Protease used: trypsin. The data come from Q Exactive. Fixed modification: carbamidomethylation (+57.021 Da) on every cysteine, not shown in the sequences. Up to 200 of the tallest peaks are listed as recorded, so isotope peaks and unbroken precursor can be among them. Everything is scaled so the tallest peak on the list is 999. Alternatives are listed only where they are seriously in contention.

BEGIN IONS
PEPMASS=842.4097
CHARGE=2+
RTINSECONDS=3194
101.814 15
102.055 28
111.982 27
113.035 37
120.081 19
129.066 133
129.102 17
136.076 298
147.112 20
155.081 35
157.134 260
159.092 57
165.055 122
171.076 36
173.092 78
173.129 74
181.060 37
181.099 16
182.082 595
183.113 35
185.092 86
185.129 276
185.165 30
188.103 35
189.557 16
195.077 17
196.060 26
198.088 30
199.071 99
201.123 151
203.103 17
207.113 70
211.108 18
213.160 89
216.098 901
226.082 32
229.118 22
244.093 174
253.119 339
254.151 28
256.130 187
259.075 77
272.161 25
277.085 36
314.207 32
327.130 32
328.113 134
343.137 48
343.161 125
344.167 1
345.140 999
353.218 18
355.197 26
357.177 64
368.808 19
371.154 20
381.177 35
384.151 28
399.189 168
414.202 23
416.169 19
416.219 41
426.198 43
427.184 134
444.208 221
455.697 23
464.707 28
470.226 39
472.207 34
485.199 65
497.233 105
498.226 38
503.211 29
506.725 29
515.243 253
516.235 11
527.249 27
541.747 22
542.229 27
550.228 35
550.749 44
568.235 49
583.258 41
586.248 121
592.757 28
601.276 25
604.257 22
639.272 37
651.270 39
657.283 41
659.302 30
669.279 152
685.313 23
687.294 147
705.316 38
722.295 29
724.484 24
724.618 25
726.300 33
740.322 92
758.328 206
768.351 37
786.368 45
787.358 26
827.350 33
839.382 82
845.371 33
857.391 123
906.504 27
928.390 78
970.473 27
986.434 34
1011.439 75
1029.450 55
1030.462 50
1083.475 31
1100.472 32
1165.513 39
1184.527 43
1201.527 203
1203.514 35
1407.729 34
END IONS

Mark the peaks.
  182.08 y1
  253.12 y2
  216.10 b2
  345.14 b3
  444.21 b4
  515.24 b5
  687.29 b7
  845.37 b9
  198.09 b2-H2O
  199.07 b2-NH3
  327.13 b3-H2O
  328.11 b3-NH3
  426.20 b4-H2O
  427.18 b4-NH3
  497.23 b5-H2O
  498.23 b5-NH3
  669.28 b7-H2O
  726.30 b8-H2O
  827.35 b9-H2O
  1029.45 b11-H2O
  1201.53 b13-H2O
  188.10 a2
  659.30 a7
  129.07 int. AG
  155.08 int. TA-H2O
  157.13 int. LA-CO
  173.09 int. TA
  173.13 int. TV-CO
  183.11 int. TV-H2O
  185.09 int. TT-H2O
  185.13 int. LA
  185.17 int. VL-CO
  201.12 int. TV
  203.10 int. TT
  211.11 int. EV-H2O
  213.16 int. VL
  226.08 int. NE-H2O
  229.12 int. EV
  244.09 int. NE
  254.15 int. ATV-H2O
  272.16 int. ATV
  314.21 int. TVL
  343.16 int. NEV
  357.18 int. EVAG
  414.20 int. NEVA
  102.06 E immonium
  136.08 Y immonium
  344.17 int. NEV 13C
  1030.46 b11-H2O 13C

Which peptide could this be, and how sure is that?
TNEVAGDGTTTATVLAY [firm]

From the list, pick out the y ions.
y1 and y2.